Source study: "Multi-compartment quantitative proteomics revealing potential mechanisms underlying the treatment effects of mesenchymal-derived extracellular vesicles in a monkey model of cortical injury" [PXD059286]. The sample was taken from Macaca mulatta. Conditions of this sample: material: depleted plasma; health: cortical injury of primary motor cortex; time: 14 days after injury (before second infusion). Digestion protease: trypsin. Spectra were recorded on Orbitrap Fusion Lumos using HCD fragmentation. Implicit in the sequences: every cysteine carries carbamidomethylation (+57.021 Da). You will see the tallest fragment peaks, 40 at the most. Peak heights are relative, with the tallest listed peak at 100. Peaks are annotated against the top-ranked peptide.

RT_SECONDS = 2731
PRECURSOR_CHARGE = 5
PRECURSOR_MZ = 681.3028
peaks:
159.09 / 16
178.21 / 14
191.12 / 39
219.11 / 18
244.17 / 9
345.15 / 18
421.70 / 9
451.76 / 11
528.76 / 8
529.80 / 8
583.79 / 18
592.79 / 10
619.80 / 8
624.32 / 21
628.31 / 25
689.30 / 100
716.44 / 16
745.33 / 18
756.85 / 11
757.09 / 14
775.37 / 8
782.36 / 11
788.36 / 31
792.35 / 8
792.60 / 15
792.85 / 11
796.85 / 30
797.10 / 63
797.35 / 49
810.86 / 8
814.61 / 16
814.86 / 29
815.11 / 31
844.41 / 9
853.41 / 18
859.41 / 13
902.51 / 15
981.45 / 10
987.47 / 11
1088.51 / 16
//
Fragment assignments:
| m/z | ion |
|---|---|
| 244.17 | y2 +PK |
| 716.44 | y6 |
| 902.51 | y7 +W |
| 451.76 | y7++ |
| 529.80 | y9++ +GV |
| 775.37 | y13++ |
| 219.11 | b2 +FA |
| 191.12 | a2 |
| 159.09 | imm(W) |
Candidate peptides:
1. FACNSGYKIEGDNEMHCSEDGVWSKEKPK, 60%
Observed mass: 3401.478 Da